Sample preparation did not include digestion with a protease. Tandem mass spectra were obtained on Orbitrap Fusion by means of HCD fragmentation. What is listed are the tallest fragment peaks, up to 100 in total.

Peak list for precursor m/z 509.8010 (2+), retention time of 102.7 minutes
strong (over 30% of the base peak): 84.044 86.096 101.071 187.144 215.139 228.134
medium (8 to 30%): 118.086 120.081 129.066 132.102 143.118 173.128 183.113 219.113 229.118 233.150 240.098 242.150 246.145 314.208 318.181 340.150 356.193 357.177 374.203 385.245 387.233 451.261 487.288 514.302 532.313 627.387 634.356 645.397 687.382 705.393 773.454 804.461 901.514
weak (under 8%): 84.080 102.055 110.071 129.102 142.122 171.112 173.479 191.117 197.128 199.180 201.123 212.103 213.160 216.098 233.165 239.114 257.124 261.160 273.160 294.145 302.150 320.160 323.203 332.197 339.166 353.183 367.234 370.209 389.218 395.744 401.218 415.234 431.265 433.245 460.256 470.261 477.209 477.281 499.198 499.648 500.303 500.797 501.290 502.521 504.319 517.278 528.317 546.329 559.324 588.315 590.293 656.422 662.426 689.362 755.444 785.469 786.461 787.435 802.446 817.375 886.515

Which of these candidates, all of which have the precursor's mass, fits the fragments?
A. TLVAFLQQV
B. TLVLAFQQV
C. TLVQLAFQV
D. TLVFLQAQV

A (TLVAFLQQV). Matching b and y ions: 14 for A, 10 for B, 8 for C and 8 for D.

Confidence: very strong, 99%
Peak labels: 187.14 -> a2 | 86.10 -> imm. L/I | 215.14 -> b2 | 101.07 -> imm. Q | 84.04 -> imm. Q-NH3 | 228.13 -> y2-H2O | 118.09 -> y1 | 246.15 -> y2 | 532.31 -> b5 | 229.12 -> y2-NH3 | 314.21 -> b3 | 645.40 -> b6 | 120.08 -> imm. F | 804.46 -> y7 | 385.25 -> b4 | 487.29 -> y4 | 901.51 -> b8 | 773.45 -> b7 | 374.20 -> y3 | 357.18 -> y3-NH3 | 514.30 -> b5-H2O | 627.39 -> b6-H2O | 705.39 -> y6 | 318.18 -> VAF internal | 219.11 -> AF internal | 356.19 -> y3-H2O | 634.36 -> y5 | 242.15 -> LQ internal | 143.12 -> VA-CO internal | 171.11 -> VA internal | 504.32 -> a5 | 233.17 -> FL-CO internal | 470.26 -> y4-NH3 | 500.80 -> p-H2O^2 | 257.12 -> QQ internal | 191.12 -> AF-CO internal | 755.44 -> b7-H2O | 367.23 -> b4-H2O | 389.22 -> FLQ internal | 787.44 -> y7-NH3 | 261.16 -> FL internal | 332.20 -> AFL internal | 370.21 -> LQQ internal | 501.29 -> p-NH3^2 | 460.26 -> AFLQ internal | 213.16 -> LV internal | 197.13 -> b2-H2O | 431.27 -> LVAF internal | 517.28 -> FLQQ internal